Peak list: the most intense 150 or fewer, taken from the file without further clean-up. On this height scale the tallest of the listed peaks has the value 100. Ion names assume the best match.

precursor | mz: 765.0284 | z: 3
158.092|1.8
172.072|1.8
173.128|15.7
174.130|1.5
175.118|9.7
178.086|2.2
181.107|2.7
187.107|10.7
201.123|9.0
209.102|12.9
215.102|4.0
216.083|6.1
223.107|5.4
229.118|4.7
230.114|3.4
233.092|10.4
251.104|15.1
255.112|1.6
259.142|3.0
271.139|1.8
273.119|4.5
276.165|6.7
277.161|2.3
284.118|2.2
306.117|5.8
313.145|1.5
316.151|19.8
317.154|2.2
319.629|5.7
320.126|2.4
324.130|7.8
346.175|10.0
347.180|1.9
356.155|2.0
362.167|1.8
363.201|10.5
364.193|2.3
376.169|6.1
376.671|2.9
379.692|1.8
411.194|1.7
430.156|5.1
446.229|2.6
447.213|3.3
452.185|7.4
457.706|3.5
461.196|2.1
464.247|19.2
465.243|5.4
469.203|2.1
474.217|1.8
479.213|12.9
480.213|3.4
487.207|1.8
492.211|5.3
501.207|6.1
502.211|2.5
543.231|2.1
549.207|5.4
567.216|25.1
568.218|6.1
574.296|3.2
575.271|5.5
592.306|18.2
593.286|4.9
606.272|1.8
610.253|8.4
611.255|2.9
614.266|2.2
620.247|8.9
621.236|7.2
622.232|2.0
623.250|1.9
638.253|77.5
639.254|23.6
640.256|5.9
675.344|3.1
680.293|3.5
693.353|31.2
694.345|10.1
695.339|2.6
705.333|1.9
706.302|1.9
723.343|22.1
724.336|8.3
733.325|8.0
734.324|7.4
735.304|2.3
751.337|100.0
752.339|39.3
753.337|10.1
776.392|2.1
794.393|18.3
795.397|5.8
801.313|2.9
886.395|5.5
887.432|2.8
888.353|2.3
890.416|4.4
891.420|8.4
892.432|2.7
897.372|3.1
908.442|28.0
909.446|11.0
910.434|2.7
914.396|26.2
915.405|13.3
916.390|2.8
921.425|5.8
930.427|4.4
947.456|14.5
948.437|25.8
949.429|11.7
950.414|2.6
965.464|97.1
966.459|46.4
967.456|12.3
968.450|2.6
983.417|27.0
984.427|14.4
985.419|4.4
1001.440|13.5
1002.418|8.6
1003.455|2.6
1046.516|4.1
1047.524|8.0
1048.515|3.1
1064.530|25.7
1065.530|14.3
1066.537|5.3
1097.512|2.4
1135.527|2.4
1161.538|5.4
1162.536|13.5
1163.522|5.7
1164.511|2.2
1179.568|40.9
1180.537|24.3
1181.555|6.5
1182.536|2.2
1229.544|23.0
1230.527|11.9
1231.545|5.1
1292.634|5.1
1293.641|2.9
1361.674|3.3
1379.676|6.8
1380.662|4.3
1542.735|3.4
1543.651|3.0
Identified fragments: 175.118 [y1]; 276.165 [y2]; 363.201 [y3]; 464.247 [y4]; 592.306 [y5]; 693.353 [y6]; 794.393 [y7]; 908.442 [y8]; 965.464 [y9]; 1064.530 [y10]; 1179.568 [y11]; 1292.634 [y12]; 1379.676 [y13]; 1542.735 [y14]; 209.102 [b2]; 324.130 [b3]; 452.185 [b4]; 567.216 [b5]; 638.253 [b6]; 319.629 [b6++]; 751.337 [b7]; 376.169 [b7++]; 914.396 [b8]; 457.706 [b8++]; 1001.440 [b9]; 1229.544 [b11]; 158.092 [y1-NH3]; 259.142 [y2-NH3]; 346.175 [y3-NH3]; 446.229 [y4-H2O]; 447.213 [y4-NH3]; 574.296 [y5-H2O]; 575.271 [y5-NH3]; 675.344 [y6-H2O]; 776.392 [y7-H2O]; 891.420 [y8-NH3]; 947.456 [y9-H2O]; 948.437 [y9-NH3]; 1046.516 [y10-H2O]; 1161.538 [y11-H2O]; 1162.536 [y11-NH3]; 1361.674 [y13-H2O]; 306.117 [b3-H2O]; 549.207 [b5-H2O]; 620.247 [b6-H2O]; 621.236 [b6-NH3]; 733.325 [b7-H2O]; 897.372 [b8-NH3]; 983.417 [b9-H2O]; 492.211 [b9-H2O++]; 606.272 [b11-H2O++]; 181.107 [a2]; 610.253 [a6]; 723.343 [a7]; 172.072 [int(GN)]; 173.128 [int(SI-CO)]; 187.107 [int(DV-CO)]; 201.123 [int(SI)]; 215.102 [int(DV)]; 223.107 [int(YS-CO)]; 229.118 [int(ID)]; 230.114 [int(TQ)]; 233.092 [int(YS-H2O)]; 251.104 [int(YS)]; 271.139 [int(VGN)]; 273.119 [int(GNT)]; 316.151 [int(SID)]; 430.156 [int(ADQD)]; 479.213 [int(YSID)]; 174.130 [int(SI-CO) 13C]; 317.154 [int(SID) 13C]; 347.180 [y3-NH3 13C]; 376.671 [b7++ 13C]; 480.213 [int(YSID) 13C]; 568.218 [b5 13C]; 611.255 [a6 13C]; 639.254 [b6 13C]; 640.256 [b6 13C2]; 734.324 [b7-H2O 13C]; 752.339 [b7 13C]; 753.337 [b7 13C2]; 795.397 [y7 13C]; 909.446 [y8 13C]; 915.405 [b8 13C]; 966.459 [y9 13C]; 967.456 [y9 13C2]; 984.427 [b9-H2O 13C]; 1065.530 [y10 13C]; 1066.537 [y10 13C2]; 1293.641 [y12 13C]
Interpretation: HADQDAIYSIDVGNTTQTSTR
Conf.: almost certain
Other possibilities: nothing close
Mods: none; Precursor error: +0.7 ppm; Backbone bonds with an ion: 19 of 20; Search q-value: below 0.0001; Source protein: Pyruvate oxidase (spxB, Q54970); Measured neutral mass: 2292.063 Da; Order not shown by the fragments: H1-A2

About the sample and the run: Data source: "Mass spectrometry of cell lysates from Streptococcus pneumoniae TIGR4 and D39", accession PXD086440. Species in the dataset: Streptococcus pneumoniae TIGR4 and Streptococcus pneumoniae D39. The proteins were cleaved with trypsin. Spectra were acquired on Q Exactive HF.